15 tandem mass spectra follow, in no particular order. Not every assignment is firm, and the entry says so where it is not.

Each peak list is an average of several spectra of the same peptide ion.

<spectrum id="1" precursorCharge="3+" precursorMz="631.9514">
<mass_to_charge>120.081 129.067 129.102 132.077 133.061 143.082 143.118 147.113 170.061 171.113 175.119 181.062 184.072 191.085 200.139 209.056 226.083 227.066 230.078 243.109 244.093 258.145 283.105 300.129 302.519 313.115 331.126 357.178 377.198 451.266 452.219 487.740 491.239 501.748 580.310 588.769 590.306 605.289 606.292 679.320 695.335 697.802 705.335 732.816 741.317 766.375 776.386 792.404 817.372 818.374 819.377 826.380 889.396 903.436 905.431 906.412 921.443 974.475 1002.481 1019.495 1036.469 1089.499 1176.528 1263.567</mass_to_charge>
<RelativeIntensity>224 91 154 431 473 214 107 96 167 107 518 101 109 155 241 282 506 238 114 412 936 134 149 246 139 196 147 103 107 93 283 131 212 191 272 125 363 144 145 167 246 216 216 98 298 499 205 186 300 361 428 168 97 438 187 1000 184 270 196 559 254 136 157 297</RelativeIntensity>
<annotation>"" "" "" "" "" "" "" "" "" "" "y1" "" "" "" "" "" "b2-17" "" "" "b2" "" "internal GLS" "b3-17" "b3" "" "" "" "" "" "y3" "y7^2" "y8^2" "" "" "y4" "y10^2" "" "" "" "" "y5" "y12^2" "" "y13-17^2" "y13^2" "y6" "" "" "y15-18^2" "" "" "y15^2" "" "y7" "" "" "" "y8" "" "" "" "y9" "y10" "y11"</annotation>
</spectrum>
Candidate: NQGLSMSSDAHADEYLR 0.99
Molecular formula: C77H120N24O30S; Explained intensity: 37%; Bond coverage: 14 of 16

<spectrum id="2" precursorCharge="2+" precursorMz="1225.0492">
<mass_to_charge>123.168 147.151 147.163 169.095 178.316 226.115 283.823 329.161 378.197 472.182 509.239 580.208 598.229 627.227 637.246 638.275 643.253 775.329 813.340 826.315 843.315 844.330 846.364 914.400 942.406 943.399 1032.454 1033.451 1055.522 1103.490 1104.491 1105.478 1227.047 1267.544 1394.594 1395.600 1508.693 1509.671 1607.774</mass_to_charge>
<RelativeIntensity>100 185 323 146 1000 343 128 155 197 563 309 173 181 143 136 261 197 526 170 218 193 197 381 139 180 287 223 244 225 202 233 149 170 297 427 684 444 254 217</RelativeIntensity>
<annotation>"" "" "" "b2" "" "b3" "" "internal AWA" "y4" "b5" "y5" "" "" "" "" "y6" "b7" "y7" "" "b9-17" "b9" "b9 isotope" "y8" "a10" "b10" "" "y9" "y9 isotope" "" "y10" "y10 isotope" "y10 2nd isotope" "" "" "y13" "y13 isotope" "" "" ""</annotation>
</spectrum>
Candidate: PAGMDGNAEVIGAYAWAHEMSSGK 0.99
Molecular formula: C105H157N29O35S2; Explained intensity: 58%; Bond coverage: 14 of 23; From protein: Phosphopentomutase (deoB, P0A6K6)

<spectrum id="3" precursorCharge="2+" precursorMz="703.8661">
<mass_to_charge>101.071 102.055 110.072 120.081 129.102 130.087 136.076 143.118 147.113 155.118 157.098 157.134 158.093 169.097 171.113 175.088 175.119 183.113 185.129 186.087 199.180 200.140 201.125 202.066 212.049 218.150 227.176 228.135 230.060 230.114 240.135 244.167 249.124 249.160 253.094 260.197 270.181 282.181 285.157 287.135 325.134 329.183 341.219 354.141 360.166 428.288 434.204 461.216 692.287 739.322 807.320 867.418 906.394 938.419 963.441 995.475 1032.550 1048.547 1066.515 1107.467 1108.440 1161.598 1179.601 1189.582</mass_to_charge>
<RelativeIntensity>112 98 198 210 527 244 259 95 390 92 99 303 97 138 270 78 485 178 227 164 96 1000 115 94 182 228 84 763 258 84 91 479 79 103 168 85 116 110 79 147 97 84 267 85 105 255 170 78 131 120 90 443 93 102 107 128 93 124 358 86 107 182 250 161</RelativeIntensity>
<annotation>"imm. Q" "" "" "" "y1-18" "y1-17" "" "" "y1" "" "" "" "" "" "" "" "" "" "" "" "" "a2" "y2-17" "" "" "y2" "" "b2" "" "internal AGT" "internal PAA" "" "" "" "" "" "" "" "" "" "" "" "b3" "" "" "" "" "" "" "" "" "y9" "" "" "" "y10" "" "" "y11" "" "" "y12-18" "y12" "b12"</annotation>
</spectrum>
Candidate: NLLAQPAAGTTEAK with a sodium ion in place of a proton (+21.982 Da); the site is not settled 0.90
From protein: Protein HemX (hemX, P09127)

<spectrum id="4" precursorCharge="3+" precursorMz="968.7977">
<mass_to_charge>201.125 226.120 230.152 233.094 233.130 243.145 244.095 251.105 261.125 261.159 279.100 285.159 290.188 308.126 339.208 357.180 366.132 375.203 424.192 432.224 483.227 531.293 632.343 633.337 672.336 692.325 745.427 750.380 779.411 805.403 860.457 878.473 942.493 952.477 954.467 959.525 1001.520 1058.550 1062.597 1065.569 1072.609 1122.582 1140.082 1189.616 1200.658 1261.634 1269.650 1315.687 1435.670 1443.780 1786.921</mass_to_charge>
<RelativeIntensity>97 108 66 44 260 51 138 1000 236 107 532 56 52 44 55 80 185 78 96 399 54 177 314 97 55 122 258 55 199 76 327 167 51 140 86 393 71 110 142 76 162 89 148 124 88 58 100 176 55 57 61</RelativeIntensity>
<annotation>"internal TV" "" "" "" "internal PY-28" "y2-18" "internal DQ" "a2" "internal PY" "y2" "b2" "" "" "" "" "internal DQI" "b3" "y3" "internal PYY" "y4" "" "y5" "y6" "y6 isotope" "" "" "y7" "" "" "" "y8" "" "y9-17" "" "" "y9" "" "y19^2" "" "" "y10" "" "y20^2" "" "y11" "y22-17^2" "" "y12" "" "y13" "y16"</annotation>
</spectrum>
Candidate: N(+0.98)YSPYYN(+0.98)TIDDLKDQIVDLTVGNNK 0.99
Molecular formula: C128H194N30O47; Explained intensity: 74%; Bond coverage: 17 of 24

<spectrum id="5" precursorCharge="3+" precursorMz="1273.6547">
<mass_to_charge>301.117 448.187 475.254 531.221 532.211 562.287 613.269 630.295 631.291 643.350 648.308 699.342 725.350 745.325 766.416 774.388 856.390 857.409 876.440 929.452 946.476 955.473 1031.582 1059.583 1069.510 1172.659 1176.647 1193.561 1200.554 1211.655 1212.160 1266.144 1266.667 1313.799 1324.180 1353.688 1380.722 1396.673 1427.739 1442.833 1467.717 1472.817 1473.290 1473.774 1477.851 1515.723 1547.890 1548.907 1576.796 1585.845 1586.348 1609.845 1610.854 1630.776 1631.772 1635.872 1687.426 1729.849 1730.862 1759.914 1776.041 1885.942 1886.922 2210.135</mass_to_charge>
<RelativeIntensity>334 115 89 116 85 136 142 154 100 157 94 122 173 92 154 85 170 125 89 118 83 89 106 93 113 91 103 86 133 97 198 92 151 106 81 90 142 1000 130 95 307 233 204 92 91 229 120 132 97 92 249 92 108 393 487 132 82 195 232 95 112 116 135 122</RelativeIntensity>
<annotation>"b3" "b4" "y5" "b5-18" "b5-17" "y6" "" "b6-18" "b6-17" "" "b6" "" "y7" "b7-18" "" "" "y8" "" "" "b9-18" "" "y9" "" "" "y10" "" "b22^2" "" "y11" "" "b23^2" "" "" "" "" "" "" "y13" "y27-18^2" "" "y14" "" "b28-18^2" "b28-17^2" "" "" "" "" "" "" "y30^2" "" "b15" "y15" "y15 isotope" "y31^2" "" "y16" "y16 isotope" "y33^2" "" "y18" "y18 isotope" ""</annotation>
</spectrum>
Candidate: NGEFTVN(+0.98)IALIDHGKPILGVVYAPVMNVMYSAAEGK 0.75; alternatively NGEFTVNIALIDHGKPILGVVYAPVMN(+0.98)VMYSAAEGK 0.20
Localization is not certain.
From protein: 3'(2'),5'-bisphosphate nucleotidase CysQ (cysQ, P22255)

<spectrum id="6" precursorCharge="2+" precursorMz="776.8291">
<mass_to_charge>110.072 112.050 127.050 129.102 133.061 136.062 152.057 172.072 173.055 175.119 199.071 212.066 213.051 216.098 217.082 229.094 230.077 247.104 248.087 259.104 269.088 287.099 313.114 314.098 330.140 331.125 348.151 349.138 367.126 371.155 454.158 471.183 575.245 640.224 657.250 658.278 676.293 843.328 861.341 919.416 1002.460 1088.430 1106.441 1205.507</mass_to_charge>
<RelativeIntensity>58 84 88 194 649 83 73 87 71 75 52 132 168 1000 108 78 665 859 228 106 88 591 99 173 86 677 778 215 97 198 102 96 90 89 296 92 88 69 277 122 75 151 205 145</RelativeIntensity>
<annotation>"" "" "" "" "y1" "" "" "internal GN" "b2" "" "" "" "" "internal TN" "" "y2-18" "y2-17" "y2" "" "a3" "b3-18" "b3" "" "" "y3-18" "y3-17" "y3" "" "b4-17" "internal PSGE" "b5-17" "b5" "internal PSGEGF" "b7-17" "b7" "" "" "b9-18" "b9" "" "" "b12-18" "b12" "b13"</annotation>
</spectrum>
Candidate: N(+0.98)GNPSGEGFTSGVTNN 0.75; alternatively NGN(+0.98)PSGEGFTSGVTNN 0.20
Localization is not certain.
From protein: Outer membrane porin C (ompC, P06996)

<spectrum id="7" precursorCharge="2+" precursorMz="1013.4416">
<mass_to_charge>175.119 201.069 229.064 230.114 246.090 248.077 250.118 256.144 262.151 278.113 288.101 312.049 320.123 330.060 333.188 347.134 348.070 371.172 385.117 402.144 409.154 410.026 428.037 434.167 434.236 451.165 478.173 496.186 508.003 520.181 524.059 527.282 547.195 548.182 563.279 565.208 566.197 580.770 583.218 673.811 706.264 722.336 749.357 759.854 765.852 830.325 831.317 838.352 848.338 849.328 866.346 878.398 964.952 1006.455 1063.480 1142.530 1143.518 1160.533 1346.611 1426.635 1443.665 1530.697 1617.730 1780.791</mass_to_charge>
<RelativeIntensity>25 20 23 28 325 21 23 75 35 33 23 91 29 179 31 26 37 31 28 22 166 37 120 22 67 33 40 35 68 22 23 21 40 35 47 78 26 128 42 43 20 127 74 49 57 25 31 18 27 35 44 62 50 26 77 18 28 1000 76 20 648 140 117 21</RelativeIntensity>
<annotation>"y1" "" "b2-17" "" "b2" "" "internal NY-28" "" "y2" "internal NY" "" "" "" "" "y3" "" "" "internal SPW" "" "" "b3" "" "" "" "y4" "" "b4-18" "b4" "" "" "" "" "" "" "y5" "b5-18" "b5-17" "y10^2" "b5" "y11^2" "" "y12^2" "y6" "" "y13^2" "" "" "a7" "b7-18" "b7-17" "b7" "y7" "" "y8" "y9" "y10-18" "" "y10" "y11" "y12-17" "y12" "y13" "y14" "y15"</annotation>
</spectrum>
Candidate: MNYSSPWPGQEWETASR 0.99
Molecular formula: C89H124N24O29S; Explained intensity: 76%; Bond coverage: 15 of 16; From protein: Galactitol 1-phosphate 5-dehydrogenase (gatD, P0A9S3)

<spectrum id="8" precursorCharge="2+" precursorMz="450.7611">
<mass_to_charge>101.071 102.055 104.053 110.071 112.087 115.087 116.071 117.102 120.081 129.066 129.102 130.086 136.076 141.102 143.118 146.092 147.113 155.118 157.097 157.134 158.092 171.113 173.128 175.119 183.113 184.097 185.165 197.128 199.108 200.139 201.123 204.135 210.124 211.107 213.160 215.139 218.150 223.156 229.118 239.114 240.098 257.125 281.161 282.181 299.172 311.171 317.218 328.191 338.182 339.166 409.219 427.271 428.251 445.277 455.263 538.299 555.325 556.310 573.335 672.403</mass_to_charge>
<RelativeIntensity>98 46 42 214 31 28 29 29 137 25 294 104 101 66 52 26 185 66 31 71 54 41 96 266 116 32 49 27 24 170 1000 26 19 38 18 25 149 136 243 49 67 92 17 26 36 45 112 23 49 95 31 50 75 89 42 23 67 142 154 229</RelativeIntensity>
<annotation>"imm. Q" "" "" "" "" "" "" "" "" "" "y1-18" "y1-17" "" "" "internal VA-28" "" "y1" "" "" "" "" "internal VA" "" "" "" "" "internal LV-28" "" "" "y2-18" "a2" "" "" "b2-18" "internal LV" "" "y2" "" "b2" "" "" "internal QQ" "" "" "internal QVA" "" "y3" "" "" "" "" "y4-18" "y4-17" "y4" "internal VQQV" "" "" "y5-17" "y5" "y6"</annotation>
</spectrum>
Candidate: N(+0.98)LVQQVAK 0.99
Molecular formula: C39H69N11O13; Explained intensity: 61%; Bond coverage: 6 of 7; From protein: Malate dehydrogenase (mdh, P61889)

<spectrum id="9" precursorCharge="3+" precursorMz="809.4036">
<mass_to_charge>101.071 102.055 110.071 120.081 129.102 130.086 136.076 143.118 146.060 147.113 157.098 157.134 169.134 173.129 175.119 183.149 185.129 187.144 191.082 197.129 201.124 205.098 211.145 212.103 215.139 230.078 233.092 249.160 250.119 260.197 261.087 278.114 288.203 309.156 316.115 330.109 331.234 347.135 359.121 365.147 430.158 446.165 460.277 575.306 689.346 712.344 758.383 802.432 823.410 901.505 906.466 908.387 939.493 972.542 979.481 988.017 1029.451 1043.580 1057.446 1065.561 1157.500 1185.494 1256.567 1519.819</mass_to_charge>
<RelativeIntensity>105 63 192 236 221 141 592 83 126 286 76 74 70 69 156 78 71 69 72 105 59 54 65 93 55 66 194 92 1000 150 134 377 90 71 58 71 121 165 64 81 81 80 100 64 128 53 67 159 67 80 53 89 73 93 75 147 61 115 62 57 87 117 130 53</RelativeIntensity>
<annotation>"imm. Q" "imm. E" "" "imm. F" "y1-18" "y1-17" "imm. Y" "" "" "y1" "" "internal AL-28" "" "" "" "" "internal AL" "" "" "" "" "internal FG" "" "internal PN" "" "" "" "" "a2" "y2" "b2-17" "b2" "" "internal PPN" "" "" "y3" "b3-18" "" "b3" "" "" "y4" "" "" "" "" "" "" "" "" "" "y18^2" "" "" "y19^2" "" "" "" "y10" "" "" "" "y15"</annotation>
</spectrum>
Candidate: NYSSPPNFGAQVVAAVLNDEALK, carrying a sodium ion in place of a proton (+21.982 Da) at an undetermined site 0.90
From protein: Aromatic-amino-acid aminotransferase (tyrB, P04693)

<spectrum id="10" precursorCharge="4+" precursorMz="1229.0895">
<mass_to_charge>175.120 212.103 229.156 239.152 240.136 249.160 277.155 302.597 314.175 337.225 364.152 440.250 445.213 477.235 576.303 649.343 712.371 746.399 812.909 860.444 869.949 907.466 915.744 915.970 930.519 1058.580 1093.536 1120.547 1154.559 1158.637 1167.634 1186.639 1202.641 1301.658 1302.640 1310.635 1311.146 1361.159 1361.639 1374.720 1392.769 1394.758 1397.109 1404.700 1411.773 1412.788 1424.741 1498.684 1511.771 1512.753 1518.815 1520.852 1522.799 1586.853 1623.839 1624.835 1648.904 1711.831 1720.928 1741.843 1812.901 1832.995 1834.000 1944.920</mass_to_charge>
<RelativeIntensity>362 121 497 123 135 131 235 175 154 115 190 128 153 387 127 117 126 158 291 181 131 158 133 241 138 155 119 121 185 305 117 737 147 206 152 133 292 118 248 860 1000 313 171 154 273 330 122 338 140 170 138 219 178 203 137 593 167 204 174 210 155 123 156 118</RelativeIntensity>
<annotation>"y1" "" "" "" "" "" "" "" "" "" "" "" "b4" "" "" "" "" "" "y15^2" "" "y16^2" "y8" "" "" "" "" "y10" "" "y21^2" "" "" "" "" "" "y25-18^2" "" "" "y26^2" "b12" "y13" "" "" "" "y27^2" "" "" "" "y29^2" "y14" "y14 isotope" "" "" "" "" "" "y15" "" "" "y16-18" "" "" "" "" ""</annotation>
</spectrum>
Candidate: M(+15.99)SPLPTVENQFTPTTAWSTSVGSGIGN(+0.98)FYSNLHPALADNVVYAADR 0.75; alternatively M(+15.99)SPLPTVENQFTPTTAWSTSVGSGIGNFYSN(+0.98)LHPALADNVVYAADR 0.10
Localization is not certain.
From protein: Outer membrane protein assembly factor BamB (bamB, P77774)

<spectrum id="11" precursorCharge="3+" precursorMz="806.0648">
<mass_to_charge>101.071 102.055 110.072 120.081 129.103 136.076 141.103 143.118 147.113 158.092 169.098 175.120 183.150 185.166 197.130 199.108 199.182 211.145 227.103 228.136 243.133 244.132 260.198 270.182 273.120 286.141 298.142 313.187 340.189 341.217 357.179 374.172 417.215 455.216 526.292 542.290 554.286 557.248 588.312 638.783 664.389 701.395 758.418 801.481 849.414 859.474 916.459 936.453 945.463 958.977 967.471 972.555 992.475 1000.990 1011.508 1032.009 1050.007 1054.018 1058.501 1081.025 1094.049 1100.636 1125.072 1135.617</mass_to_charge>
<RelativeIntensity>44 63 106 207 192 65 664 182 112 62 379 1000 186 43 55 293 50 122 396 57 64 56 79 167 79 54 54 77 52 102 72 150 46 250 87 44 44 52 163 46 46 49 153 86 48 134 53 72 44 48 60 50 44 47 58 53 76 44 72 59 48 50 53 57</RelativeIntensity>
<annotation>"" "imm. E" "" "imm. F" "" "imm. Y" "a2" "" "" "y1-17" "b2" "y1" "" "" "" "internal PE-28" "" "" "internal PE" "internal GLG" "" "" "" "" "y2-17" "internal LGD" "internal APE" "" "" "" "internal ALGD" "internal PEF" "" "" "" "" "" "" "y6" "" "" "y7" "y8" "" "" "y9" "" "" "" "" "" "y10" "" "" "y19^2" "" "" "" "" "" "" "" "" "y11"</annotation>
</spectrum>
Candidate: PAPEFAVTLSTEYLTGLGALGDR and a potassium ion in place of a proton (+37.956 Da), position not fixed by the fragments 0.90
From protein: Chemotaxis protein CheW (cheW, P0A964)

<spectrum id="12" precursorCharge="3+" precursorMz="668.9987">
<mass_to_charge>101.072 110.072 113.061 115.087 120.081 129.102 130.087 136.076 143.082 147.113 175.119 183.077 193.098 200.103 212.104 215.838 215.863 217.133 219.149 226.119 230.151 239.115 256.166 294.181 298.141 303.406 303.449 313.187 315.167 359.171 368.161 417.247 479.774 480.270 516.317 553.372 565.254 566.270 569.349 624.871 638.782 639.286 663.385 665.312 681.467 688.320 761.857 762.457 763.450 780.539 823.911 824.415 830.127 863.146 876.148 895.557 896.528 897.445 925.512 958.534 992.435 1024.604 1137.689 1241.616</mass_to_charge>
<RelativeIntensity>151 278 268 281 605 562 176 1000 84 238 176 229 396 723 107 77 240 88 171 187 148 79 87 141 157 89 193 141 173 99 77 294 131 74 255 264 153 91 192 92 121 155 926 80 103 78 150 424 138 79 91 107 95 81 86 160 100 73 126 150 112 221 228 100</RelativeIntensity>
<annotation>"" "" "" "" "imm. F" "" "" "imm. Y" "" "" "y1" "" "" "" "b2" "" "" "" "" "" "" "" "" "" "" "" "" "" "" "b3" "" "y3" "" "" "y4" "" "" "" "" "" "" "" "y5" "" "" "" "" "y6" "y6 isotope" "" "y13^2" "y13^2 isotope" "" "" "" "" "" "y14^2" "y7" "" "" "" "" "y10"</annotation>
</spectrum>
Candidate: NPFNYKDNSYVFVLER 0.99
Molecular formula: C93H133N23O27; Explained intensity: 35%; Bond coverage: 9 of 15

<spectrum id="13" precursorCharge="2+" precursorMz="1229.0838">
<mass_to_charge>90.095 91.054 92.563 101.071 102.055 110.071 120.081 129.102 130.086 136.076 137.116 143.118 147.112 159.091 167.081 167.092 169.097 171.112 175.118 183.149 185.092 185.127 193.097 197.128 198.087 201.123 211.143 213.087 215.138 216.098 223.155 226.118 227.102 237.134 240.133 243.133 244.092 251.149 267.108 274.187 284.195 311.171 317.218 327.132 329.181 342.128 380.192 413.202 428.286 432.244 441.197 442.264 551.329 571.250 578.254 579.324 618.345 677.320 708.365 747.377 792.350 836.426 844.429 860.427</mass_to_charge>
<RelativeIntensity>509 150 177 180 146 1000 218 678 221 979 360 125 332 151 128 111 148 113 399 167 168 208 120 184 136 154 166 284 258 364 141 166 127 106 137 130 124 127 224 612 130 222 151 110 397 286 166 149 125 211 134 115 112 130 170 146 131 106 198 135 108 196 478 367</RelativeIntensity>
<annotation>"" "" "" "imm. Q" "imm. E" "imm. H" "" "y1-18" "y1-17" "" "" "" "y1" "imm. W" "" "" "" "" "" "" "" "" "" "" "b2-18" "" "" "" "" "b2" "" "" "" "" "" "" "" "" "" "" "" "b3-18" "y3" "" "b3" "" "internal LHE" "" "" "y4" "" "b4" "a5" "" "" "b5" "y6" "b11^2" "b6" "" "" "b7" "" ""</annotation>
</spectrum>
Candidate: NTLLHEQWCDLLEEN(+0.98)SVDAVK 0.99
Molecular formula: C106H165N27O38S; Explained intensity: 36%; Bond coverage: 11 of 20; From protein: DNA-directed RNA polymerase subunit beta' (rpoC, P0A8T7)

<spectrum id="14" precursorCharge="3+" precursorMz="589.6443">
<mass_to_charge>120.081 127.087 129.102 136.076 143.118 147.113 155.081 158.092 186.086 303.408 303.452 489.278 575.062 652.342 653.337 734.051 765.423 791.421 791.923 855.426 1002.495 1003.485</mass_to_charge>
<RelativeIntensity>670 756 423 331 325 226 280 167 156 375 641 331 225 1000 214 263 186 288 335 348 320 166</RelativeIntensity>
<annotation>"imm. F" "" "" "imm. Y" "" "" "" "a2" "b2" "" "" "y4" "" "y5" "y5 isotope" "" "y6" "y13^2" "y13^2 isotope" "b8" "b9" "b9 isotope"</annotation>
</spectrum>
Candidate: NAEERLAAFIYNLSR 0.90
Molecular formula: C78H123N23O24; Explained intensity: 56%; Bond coverage: 5 of 14; From protein: Fumarate and nitrate reduction regulatory protein (fnr, P0A9E5)

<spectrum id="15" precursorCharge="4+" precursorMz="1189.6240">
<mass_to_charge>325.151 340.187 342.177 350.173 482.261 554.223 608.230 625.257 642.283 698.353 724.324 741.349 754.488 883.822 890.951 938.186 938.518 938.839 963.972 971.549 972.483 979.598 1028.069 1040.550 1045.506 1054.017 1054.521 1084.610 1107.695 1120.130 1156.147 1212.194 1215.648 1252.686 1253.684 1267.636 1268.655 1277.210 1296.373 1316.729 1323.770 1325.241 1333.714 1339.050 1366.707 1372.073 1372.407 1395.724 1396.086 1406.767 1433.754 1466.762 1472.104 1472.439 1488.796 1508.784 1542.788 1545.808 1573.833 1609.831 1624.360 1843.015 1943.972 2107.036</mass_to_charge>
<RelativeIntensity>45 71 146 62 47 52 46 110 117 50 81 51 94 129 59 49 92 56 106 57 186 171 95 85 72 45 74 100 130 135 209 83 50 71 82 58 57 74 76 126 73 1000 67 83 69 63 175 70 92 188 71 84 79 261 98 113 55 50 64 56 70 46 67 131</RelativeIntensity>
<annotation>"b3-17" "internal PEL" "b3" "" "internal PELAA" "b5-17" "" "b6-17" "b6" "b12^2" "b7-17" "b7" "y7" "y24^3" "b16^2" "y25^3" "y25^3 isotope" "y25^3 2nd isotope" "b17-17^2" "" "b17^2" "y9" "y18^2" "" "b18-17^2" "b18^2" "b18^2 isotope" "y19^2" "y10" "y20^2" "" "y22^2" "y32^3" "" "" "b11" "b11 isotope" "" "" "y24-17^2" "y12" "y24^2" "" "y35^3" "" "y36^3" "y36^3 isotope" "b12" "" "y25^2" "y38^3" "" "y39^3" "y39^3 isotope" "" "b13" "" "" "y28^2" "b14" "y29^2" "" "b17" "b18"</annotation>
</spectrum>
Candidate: NNLDNAVEQLRQITGNYYPELAALNVENFKTDKPQPVNALLK 0.90
Molecular formula: C211H336N58O67; Explained intensity: 80%; Bond coverage: 20 of 41; From protein: Outer membrane protein TolC (tolC, P02930)

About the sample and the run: This one is from Escherichia coli. MS/MS fragmentation: HCD.